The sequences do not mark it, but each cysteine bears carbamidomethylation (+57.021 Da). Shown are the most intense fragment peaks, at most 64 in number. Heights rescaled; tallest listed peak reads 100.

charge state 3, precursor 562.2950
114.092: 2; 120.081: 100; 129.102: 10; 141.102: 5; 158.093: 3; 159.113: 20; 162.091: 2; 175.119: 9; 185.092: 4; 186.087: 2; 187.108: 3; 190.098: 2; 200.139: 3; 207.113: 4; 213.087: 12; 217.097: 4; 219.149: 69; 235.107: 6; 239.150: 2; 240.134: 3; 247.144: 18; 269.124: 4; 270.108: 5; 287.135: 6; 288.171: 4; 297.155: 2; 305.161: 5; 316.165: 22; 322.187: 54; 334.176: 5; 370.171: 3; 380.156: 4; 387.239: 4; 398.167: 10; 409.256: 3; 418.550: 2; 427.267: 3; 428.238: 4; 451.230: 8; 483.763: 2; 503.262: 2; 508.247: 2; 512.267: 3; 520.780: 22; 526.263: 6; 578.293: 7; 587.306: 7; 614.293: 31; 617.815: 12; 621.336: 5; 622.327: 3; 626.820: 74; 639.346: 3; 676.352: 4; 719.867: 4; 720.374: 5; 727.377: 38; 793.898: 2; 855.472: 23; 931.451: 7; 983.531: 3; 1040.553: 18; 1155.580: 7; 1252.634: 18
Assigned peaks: [(120.081, "imm(F)"), (158.093, "y1-NH3"), (159.113, "int SV-CO"), (175.119, "y1"), (185.092, "int PD-CO"), (186.087, "int GQ"), (187.108, "int SV"), (207.113, "int FS-CO"), (213.087, "int PD"), (217.097, "int FS-H2O"), (219.149, "a2"), (235.107, "int FS"), (247.144, "b2"), (270.108, "int PDG"), (305.161, "y2-NH3"), (316.165, "b3-H2O"), (322.187, "y2"), (334.176, "b3"), (398.167, "int PDGQ"), (427.267, "int GQKL"), (428.238, "y6^2"), (451.230, "y3"), (512.267, "y8-NH3^2"), (520.780, "y8^2"), (526.263, "int PDGQK"), (578.293, "y9^2"), (614.293, "y4"), (626.820, "y10^2"), (639.346, "int PDGQKL"), (676.352, "y11^2"), (719.867, "y12^2"), (720.374, "y12^2 iso1"), (727.377, "y5"), (855.472, "y6"), (983.531, "y7"), (1040.553, "y8"), (1155.580, "y9"), (1252.634, "y10")]
Plausible peptides: {"VFSVPDGQKLYEFR": "very high"}
Elemental formula: C79H117N19O22
Calculated mass: 1683.8621 Da
Precursor mass error: +0.7 ppm
Bonds covered: 12 of 13
Species: Homo sapiens

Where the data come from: The biological source of the sample is Homo sapiens. Proteins were cut into peptides with trypsin. The experiment used HCD for fragmentation.